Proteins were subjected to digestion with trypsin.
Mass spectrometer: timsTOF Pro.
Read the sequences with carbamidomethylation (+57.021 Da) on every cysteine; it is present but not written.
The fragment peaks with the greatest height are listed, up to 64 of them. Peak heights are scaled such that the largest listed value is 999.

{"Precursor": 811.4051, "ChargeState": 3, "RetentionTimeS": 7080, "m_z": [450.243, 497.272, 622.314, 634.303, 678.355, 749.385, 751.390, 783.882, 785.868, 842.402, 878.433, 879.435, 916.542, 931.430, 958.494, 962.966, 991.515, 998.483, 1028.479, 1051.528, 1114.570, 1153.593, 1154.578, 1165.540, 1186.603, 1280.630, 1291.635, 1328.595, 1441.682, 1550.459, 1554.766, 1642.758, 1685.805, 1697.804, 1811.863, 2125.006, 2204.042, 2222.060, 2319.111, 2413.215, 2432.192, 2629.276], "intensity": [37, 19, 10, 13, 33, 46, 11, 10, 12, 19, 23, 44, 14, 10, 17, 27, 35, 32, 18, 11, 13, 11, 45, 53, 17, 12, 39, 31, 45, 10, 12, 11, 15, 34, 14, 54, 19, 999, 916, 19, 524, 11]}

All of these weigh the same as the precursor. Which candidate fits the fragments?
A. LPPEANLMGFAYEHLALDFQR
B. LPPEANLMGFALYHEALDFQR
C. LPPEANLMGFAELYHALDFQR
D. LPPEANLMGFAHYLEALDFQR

D, namely LPPEANLMGFAHYLEALDFQR.

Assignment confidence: very strong
Annotation:
  450.24 y3
  622.31 b6
  678.36 y5
  749.39 y6
  783.88 y13²⁺
  842.40 b15²⁺
  878.43 y7
  962.97 y16²⁺
  991.52 y8
  998.48 y17²⁺
  1154.58 y9
  1291.64 y10
  1441.68 b13
  1554.77 b14
  1697.80 y14
  2125.01 y18
  2204.04 y19-H2O
  2222.06 y19
  2319.11 y20
  2432.19 parent